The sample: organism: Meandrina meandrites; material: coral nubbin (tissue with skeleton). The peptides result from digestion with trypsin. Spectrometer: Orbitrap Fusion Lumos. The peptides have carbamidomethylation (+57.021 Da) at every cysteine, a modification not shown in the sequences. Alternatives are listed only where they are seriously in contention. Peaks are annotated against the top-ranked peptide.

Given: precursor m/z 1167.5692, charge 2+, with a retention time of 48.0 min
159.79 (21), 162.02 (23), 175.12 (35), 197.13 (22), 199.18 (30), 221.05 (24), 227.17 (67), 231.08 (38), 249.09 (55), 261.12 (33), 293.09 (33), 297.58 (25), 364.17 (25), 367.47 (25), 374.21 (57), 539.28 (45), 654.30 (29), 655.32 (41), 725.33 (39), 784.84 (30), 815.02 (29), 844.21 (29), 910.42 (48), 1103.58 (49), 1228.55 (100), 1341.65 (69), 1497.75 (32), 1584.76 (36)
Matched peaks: 199.18 is a(2), 227.17 is b(2), 231.08 is internal-M(ox)T-H2O, 249.09 is internal-M(ox)T, 261.12 is internal-IM(ox), 374.21 is b(3), 539.28 is y(5), 654.30 is y(6), 725.33 is y(7), 910.42 is y(9), 1228.55 is y(12), 1341.65 is y(13), 1497.75 is y(15), 1584.76 is y(16)
Suggested sequence: IIM(ox)TSSTSGVLGNFGQAN(deam)YSAAK
Assignment confidence: highly likely, 90%
Modifications: oxidation on M3 and deamidation on N18 | Chemical formula: C100H160N26O36S | Monoisotopic mass: 2333.1209 Da | Precursor mass error: +1.3 ppm | Share of listed intensity explained: 62% | Backbone bonds with an ion: 10 of 22 | Order not fixed by the main ion series: T4-T7, G9-V10, G12-F14, G15-Q16, Y19-K23